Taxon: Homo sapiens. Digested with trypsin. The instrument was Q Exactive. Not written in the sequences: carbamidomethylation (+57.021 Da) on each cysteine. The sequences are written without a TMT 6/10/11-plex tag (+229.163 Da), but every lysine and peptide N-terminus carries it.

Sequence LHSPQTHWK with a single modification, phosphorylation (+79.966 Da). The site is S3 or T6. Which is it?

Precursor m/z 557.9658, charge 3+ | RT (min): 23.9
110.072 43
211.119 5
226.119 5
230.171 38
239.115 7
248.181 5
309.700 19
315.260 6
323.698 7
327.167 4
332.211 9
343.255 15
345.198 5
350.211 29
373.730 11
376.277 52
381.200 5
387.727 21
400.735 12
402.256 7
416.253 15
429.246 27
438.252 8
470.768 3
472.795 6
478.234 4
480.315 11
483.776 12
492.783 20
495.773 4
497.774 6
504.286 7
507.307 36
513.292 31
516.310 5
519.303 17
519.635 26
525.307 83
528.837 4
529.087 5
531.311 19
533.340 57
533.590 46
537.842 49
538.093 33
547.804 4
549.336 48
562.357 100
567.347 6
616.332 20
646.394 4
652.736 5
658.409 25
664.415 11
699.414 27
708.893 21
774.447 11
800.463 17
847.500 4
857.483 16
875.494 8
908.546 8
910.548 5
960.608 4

Position of the modification: S3. Written out: LHS(ph)PQTHWK. What is seen for y4²⁺ at 400.735, y6²⁺ at 513.292 and y4 at 800.463 fits S3 and does not fit T6.

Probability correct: 0.99
Ions assigned:
110.072 imm. H
211.119 internal TH-CO
226.119 internal PQ
230.171 whole tag
239.115 internal TH
315.260 a1
323.698 b4-H3PO4²⁺
327.167 internal PQT
343.255 b1
350.211 y3²⁺
376.277 y1
387.727 b5-H3PO4²⁺
400.735 y4²⁺
438.252 b6-H3PO4²⁺
478.234 b6-H2O²⁺
480.315 b2
504.286 y6-H2O²⁺
513.292 y6²⁺
525.307 precursor-H3PO4³⁺
547.804 y7-H3PO4²⁺
549.336 b3-H3PO4
562.357 y2
616.332 y8-H3PO4²⁺
646.394 b4-H3PO4
699.414 y3
774.447 b5-H3PO4
800.463 y4
875.494 b6-H3PO4